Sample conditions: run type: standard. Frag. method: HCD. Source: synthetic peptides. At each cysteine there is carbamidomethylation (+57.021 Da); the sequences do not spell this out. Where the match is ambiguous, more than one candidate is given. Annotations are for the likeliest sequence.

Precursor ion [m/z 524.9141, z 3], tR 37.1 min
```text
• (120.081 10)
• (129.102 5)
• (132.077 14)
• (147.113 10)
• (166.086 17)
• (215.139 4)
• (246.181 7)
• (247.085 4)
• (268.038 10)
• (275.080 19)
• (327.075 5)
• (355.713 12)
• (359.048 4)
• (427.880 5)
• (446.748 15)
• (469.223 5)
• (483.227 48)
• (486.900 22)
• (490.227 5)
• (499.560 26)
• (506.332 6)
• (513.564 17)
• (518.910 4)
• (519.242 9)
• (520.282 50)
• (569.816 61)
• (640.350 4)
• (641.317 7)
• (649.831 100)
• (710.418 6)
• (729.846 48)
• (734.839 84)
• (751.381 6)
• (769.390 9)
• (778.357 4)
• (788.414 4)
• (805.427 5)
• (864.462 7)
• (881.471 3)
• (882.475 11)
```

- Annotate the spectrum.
  147.113 -> y1, 246.181 -> y2, 506.332 -> y4, 446.748 -> y7^2, 520.282 -> y8^2, 569.816 -> y9^2, 649.831 -> y10^2, 729.846 -> y11^2, 486.900 -> y11^3, 275.080 -> b2, 129.102 -> y1-H2O, 641.317 -> y10-NH3^2, 247.085 -> a2, 518.910 -> parent-H2O^3, 519.242 -> parent-NH3^3, 120.081 -> immonium F

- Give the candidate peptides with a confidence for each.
  NCCVFRDDFIVK (confidence 99%)